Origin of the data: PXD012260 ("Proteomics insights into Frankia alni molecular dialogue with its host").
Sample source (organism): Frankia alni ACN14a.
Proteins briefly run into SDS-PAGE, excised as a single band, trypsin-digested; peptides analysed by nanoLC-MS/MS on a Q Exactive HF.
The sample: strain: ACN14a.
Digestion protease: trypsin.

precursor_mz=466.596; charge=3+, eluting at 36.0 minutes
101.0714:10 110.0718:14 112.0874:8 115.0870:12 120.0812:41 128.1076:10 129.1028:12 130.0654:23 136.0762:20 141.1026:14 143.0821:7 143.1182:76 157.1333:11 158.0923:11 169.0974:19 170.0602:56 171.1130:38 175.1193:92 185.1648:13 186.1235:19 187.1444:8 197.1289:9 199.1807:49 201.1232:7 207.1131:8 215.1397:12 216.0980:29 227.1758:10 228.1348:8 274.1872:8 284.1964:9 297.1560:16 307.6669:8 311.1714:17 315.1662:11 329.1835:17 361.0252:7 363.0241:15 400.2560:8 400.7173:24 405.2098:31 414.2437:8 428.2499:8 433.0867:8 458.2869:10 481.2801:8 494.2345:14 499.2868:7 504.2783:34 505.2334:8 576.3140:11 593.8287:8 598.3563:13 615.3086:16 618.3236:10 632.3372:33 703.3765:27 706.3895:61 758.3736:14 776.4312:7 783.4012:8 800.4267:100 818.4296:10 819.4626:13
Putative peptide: AVITNVPAQVTER - 99%
Chemical formula: C60H104N18O20
Monoisotopic mass: 1396.7674 Da
Bond coverage: 9 of 12
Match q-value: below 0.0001
What each peak is:
- y1, 175.1193
- y3, 405.2098
- y4, 504.2783
- y5, 632.3372
- y6, 703.3765
- y7, 800.4267
- y7++, 400.7173
- b2, 171.1130
- b3, 284.1964
- b5, 499.2868
- b6, 598.3563
- y1-NH3, 158.0923
- y5-NH3, 615.3086
- y5-H2O++, 307.6669
- y7-NH3, 783.4012
- b5-H2O, 481.2801
- a2, 143.1182
- internal-PA-CO, 141.1026
- internal-PA, 169.0974
- internal-IT-CO, 187.1444
- internal-VP, 197.1289
- internal-VT, 201.1232
- internal-IT, 215.1397
- internal-TN, 216.0980
- internal-QV, 228.1348
- internal-PAQ, 297.1560
- internal-NVP, 311.1714
- internal-TNV, 315.1662
- internal-ITN, 329.1835
- internal-VITN, 428.2499
- immonium Q, 101.0714
- immonium R-NH3, 112.0874